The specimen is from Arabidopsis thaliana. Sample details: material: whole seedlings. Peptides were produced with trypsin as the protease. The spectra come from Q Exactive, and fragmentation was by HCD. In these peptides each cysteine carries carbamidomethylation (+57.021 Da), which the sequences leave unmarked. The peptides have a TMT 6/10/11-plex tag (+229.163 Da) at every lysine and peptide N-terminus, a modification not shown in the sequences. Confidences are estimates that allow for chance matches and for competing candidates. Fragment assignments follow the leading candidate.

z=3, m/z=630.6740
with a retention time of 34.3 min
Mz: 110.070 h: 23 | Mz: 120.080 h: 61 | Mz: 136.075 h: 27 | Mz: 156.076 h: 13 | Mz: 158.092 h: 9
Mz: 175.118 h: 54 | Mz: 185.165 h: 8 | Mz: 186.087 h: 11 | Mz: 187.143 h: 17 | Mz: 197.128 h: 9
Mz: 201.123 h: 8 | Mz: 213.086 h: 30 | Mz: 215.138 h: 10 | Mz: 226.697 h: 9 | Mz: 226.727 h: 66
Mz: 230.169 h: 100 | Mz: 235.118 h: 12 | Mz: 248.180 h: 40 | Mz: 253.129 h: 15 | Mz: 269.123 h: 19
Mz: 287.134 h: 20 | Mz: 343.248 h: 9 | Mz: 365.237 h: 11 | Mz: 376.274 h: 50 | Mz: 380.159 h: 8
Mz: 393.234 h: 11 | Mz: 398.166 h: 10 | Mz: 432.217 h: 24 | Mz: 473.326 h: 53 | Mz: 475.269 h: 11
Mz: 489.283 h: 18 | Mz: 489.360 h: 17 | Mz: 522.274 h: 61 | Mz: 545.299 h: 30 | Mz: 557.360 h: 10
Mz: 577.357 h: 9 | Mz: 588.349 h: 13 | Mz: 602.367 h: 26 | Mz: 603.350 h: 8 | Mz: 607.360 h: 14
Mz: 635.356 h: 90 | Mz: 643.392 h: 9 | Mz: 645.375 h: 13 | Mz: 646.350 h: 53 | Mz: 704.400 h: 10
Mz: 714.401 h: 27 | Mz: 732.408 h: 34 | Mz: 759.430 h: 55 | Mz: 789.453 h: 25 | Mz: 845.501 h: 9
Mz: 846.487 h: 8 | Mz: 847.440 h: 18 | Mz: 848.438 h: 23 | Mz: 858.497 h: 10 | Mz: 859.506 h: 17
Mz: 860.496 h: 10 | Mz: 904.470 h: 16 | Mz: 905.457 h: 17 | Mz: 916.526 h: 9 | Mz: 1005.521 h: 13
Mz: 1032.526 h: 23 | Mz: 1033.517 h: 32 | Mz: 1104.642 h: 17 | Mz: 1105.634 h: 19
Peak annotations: 175.118 y1 +R, 432.217 y4 +GAE, 545.299 y5 +I, 646.350 y6 +T, 759.430 y7 +I, 858.497 y8 +V, 393.234 b1 +Y, 522.274 b2 +E, 635.356 b3 +L, 732.408 b4 +P, 847.440 b5 +D, 904.470 b6 +G, 1032.526 b7 +Q, 158.092 y1-NH3, 287.134 y2-NH3, 714.401 b4-H2O, 365.237 a1, 607.360 a3, 398.166 internal PDGQ, 136.075 Imm-Y, 230.169 intact tag
Sequence: YELPDGQVITIGAER
P(correct): 99%
Other candidates: none in contention
Chemical formula: C81[13C]4H137N20[15N]O27
Theoretical neutral mass: 1889.0097 Da
Mass error: -5.1 ppm
Matched intensity: 46%
Cleavages seen: 12 of 14
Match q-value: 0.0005
Precursor neutral mass: 1889.000 Da
Termini: one end was not made by the enzyme
Order not shown by the fragments: G12-E14